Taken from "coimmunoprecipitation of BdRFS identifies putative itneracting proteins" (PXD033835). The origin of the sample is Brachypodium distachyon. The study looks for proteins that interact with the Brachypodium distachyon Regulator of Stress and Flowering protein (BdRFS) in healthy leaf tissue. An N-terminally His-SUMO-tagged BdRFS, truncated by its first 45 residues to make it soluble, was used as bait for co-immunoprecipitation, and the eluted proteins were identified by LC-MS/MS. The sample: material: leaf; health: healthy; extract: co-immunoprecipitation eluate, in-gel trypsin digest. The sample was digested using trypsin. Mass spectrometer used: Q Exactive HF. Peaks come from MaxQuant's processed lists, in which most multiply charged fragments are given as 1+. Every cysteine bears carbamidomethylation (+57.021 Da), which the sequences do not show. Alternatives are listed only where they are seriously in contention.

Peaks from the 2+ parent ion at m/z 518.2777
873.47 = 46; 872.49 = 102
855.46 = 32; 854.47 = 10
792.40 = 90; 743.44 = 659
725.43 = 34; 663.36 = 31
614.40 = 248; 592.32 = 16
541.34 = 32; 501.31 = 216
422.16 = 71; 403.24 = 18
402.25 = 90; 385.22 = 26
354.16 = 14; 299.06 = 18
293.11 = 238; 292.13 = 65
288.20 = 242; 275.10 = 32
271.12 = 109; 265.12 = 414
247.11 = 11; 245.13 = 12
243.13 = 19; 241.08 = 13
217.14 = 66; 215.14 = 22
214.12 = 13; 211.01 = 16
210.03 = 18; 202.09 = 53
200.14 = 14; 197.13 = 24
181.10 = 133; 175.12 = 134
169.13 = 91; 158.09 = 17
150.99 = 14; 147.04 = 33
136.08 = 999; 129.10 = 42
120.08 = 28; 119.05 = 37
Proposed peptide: YQ(+0.98)EIVNIR
Confidence: confident
Runners-up: none close
Mods: deamidation on Q2; Chemical formula: C46H74N12O15; Precursor mass error: +1.1 ppm; Cleavages seen: 7 of 7; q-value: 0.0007; Order not shown by the fragments: none
Marked peaks: imm(Y) 136.08, y1-NH3 158.09, y1 175.12, int(VN) 214.12, int(EI-CO) 215.14, int(EI) 243.13, a2 265.12, b2-H2O 275.10, y2 288.20, b2 293.11, y3-NH3 385.22, y3 402.25, b3 422.16, y4 501.31, y5 614.40, y6-H2O 725.43, y6 743.44, y7-H2O 854.47, y7-NH3 855.46, y7 872.49